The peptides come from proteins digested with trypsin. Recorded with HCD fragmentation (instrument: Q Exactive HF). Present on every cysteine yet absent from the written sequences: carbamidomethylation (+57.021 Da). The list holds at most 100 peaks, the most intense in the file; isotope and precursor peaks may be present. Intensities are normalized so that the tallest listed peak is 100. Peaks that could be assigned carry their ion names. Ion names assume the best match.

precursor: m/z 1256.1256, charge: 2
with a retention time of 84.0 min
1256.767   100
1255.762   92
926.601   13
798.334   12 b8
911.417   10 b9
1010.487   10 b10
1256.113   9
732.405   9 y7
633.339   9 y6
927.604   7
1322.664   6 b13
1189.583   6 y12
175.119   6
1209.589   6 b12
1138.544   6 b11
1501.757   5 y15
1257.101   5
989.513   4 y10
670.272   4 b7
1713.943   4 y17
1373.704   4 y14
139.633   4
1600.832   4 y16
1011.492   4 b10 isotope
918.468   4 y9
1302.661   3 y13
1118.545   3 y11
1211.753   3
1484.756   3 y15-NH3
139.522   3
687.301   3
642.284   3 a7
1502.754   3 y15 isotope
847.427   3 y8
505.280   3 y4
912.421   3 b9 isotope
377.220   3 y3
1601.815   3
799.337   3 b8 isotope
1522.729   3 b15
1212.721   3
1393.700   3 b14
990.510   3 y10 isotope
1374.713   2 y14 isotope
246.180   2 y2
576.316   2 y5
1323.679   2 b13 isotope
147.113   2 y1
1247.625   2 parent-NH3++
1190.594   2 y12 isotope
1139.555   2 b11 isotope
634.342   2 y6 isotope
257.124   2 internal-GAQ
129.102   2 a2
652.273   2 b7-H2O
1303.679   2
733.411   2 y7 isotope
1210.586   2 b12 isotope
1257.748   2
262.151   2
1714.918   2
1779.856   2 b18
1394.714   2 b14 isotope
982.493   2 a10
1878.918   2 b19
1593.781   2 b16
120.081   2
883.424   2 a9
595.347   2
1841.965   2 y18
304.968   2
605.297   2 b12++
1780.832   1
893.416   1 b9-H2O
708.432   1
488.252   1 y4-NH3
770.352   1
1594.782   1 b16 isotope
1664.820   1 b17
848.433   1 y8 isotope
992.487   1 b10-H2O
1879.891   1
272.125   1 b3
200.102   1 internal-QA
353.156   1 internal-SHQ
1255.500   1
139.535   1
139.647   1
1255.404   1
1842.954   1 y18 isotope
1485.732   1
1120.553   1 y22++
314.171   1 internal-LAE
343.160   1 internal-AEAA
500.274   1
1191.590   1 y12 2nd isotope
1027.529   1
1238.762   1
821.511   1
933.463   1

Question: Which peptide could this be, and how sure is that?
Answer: {"GVDSSSHQLVQALAEAADVGAQMVK": "confident"}

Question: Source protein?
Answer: Speckle targeted PIP5K1A-regulated poly(A) polymerase (Tut1, Q8R3F9), residues 141 to 165.

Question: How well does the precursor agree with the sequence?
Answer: By calculation the m/z is 1256.1290, which means an error of -2.7 ppm.